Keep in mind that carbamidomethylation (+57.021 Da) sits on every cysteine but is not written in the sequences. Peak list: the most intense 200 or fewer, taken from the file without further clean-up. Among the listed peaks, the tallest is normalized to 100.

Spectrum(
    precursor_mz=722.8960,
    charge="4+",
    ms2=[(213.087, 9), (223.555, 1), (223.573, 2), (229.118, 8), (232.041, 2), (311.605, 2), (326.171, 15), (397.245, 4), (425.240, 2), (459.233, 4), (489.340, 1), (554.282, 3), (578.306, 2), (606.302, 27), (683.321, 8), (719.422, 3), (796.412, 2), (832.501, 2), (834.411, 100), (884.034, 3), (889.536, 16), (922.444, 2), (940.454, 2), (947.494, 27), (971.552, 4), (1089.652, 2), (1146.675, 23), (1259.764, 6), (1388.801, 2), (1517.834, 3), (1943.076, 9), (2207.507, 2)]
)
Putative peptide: RNSTFIDLPDLVEEIGSIGLTETLKK
Confidence: 99%
Modified residues: none; Formula: C128H214N32O43; Monoisotopic mass: 2887.5543 Da; Intensity explained: 89%; Cleavages seen: 12 of 25; Organism: Nitrososphaera viennensis; Measured neutral mass: 2887.555 Da
Fragment annotation: y4 489.340 | y6 719.422 | y8 889.536 | y10 1089.652 | y11 1146.675 | y12 1259.764 | y13 1388.801 | y14 1517.834 | y18 2+ 971.552 | b4 459.233 | b5 606.302 | b7 834.411 | b8 947.494 | a5 578.306 | int(PD) 213.087 | int(ID) 229.118 | int(DLP) 326.171 | int(PDLV) 425.240 | int(PDLVE) 554.282 | int(PDLVEE) 683.321

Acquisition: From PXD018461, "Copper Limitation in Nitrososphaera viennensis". The specimen is from Nitrososphaera viennensis EN76. Conditions of this sample: strain: EN76; material: cells; treatment: copper limitation (TETA chelator); time: 13 days; extract: TRIzol protein extract. Protease used: trypsin. MS used: Q Exactive Plus. Processing: isotope clusters collapsed and converted to charge 1; other peaks left as measured.